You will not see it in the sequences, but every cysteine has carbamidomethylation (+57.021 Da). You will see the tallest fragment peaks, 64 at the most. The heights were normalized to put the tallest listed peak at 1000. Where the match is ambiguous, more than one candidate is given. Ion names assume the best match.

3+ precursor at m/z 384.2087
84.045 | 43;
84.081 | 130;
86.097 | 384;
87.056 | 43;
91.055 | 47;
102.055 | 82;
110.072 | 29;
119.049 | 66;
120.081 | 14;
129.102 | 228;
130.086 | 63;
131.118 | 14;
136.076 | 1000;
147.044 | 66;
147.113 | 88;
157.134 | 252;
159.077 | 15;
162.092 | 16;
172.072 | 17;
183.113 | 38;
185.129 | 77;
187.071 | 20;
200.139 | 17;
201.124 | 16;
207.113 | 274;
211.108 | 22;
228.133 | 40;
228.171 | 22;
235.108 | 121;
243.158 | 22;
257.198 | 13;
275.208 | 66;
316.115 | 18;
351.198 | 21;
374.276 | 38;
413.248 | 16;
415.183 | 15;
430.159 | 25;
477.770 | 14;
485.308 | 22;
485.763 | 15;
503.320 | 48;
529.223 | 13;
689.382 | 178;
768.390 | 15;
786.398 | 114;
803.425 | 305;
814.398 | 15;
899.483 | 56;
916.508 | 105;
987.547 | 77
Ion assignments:
- 84.05: E-H2O immonium
- 84.08: K-NH3 immonium
- 86.10: L/I immonium
- 87.06: N immonium
- 102.06: E immonium
- 129.10: y1-H2O+
- 130.09: y1-NH3+
- 136.08: Y immonium
- 147.11: y1+
- 157.13: internal AL-CO
- 159.08: internal GE-CO
- 172.07: internal NG
- 185.13: internal AL
- 187.07: internal GE
- 200.14: internal LN-CO
- 207.11: a2+
- 228.13: internal LN
- 228.17: internal VK
- 235.11: b2+
- 243.16: y4-H2O++
- 257.20: y2-H2O+
- 275.21: y2+
- 316.12: internal GEE
- 374.28: y3+
- 415.18: internal GEEV
- 430.16: internal NGEE
- 485.31: y4-H2O+
- 485.76: y9-NH3++
- 503.32: y4+
- 689.38: y6+
- 786.40: y7-NH3+
- 803.43: y7+
- 899.48: y8-NH3+
- 916.51: y8+
- 987.55: y9+
Call: YALNGEEVKK, near certain
Mods: none
Formula: C51H83N13O17
Calculated monoisotopic mass: 1149.6030 Da
Explained intensity: 91%
Backbone bonds with an ion: 8 of 9
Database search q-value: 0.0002
Organism: Nematostella vectensis
Order not fixed by the main ion series: G5-E6

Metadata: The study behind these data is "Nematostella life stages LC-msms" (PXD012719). The biological material was derived from Nematostella vectensis. Cleaved with trypsin. These spectra were measured on Q Exactive. Multiply charged fragments may be listed at their singly charged m/z, since the data were charge-deconvoluted.